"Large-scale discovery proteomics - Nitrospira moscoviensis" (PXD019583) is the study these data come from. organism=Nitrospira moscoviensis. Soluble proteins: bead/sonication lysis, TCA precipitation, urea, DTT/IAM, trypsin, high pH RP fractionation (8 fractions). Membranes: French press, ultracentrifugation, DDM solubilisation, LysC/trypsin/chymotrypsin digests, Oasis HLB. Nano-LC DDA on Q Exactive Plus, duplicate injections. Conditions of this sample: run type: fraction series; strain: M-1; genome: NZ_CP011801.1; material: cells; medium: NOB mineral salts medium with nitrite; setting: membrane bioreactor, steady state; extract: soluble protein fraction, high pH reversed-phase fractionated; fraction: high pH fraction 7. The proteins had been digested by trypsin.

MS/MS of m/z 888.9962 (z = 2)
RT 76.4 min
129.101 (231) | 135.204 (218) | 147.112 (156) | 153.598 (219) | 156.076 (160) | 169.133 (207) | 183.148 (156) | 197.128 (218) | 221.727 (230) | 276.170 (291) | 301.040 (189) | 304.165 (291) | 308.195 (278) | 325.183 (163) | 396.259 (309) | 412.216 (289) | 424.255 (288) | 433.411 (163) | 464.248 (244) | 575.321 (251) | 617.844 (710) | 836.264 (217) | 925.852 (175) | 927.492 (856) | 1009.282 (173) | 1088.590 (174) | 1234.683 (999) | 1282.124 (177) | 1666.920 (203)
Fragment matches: 147.112 y1, 575.321 y5, 927.492 y9, 464.248 y9(2+), 1234.683 y12, 617.844 y12(2+), 129.101 y1-18, 412.216 b5-18, 308.195 LPP internal
What it could be:
* ATSIGLPPLPPGTPMTVK, 0.60
Neutral mass: 1775.978 Da